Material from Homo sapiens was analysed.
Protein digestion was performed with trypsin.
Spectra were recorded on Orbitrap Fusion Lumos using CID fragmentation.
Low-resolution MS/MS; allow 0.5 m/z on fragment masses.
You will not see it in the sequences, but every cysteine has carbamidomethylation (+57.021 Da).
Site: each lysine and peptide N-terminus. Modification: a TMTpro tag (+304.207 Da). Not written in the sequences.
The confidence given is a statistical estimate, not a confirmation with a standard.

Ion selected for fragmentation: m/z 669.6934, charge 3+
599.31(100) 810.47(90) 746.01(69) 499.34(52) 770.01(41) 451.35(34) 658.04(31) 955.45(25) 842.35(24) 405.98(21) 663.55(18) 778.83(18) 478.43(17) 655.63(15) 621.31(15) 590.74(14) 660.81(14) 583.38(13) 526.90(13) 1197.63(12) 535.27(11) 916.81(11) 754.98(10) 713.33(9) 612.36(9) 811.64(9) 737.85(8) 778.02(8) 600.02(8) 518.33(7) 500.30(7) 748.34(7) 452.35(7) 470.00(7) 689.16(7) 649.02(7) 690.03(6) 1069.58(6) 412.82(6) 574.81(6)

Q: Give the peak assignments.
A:
  499.34 y4
  612.36 y5
  810.47 y7
  405.98 y7²⁺
  470.00 y8²⁺
  526.90 y9²⁺
  583.38 y10²⁺
  778.83 y13²⁺
  842.35 b4
  955.45 b5
  478.43 b5²⁺
  1069.58 b6
  535.27 b6²⁺
  1197.63 b7
  599.31 b7²⁺
  754.98 b10²⁺
  916.81 b13²⁺
  746.01 b10-H2O²⁺
  590.74 b7-H2O²⁺ or b7-NH3²⁺
  713.33 b3 or y6
  500.30 y4 M+1
  811.64 y7 M+1

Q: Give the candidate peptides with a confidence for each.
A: FCTELNQPTLPNIR (near certain, 99%)